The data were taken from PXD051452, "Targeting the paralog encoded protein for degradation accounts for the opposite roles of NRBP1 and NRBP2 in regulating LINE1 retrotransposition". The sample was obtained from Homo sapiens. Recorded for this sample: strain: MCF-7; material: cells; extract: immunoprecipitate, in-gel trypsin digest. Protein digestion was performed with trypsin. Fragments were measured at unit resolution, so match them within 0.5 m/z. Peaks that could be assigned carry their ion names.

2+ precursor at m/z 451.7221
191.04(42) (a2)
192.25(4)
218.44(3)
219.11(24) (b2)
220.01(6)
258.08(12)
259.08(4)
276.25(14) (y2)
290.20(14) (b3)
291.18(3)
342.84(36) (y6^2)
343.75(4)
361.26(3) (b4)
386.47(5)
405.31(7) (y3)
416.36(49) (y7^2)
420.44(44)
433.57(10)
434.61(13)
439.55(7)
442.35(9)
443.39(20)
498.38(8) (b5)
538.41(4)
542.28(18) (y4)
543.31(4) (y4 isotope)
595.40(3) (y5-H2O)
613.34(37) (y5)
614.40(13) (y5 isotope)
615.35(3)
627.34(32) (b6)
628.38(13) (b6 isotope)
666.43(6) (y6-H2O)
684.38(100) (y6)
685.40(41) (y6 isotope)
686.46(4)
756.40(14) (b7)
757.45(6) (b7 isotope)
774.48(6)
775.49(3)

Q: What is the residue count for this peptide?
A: 8 residues in total.

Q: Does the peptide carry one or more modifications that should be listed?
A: Modifications to report: none.

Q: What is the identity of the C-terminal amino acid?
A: Lysine, i.e. K.

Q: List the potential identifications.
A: AFAAHEEK
Confidence: high, 99%

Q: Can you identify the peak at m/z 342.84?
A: The ion y6^2 gives the peak at m/z 342.84; it corresponds to the last 6 residues (AAHEEK), charge 2+.